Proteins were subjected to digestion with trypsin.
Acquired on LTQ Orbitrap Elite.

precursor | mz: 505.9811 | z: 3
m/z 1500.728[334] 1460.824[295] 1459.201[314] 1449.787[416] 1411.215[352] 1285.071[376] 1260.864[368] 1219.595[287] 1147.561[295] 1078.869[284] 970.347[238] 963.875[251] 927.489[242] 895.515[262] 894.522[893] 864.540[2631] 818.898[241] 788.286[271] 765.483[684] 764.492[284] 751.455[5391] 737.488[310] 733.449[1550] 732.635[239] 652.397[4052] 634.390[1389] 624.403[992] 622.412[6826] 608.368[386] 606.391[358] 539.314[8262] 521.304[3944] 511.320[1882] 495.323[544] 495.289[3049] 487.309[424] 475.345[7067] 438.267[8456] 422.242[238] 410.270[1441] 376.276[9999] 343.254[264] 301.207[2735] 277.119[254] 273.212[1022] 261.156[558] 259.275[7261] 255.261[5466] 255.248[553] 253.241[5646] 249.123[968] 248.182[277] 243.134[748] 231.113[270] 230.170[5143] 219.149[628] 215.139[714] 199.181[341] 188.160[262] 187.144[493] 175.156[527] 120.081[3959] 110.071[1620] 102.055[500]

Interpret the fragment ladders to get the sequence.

The precursor sits at m/z 505.9811 with charge 3+, so the neutral mass is 1514.921 Da.

y-ion ladder, read starting at the C-terminus, from H2O plus a proton (19.018):
y1 376.276: +357.258 = K(+229.16)
y2 475.345: +99.069 = V
y3 622.412: +147.067 = F
y4 751.455: +129.043 = E
y5 864.540: +113.085 = L/I
Last y ion to whole peptide (MH+): 651.39 = a gap (residues unknown)

b ladder, read from the N-terminal end, beginning with a proton (1.007):
b1 301.207: +300.200 = A with the terminal +229.16
b2 438.267: +137.060 = H
b3 539.314: +101.047 = T
b4 652.397: +113.083 = L/I
b5 765.483: +113.086 = L/I
b6 894.522: +129.039 = E
From: last b ion; to: whole peptide (MH+ - H2O); difference: 603.40 = a gap (residues unknown)

It matches (tmt)-AHTLLEFVK(tmt), which is 1514.923 Da by calculation. The masses do not tell L from I, so that choice is not read from the ladders.

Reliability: confident
Fragment ions:
- 102.055: imm. E
- 110.071: imm. H
- 120.081: imm. F
- 187.144: int TL-CO
- 215.139: int TL
- 230.170: intact tag
- 243.134: int LE
- 249.123: int EF-CO
- 261.156: b3-H2O^2
- 273.212: a1
- 277.119: int EF
- 301.207: b1
- 376.276: y1
- 410.270: a2
- 438.267: b2
- 475.345: y2
- 511.320: a3
- 521.304: b7^2
- 539.314: b3
- 608.368: y8^2
- 622.412: y3
- 624.403: a4
- 634.390: b4-H2O
- 652.397: b4
- 733.449: y4-H2O
- 737.488: a5
- 751.455: y4
- 765.483: b5
- 864.540: y5
- 894.522: b6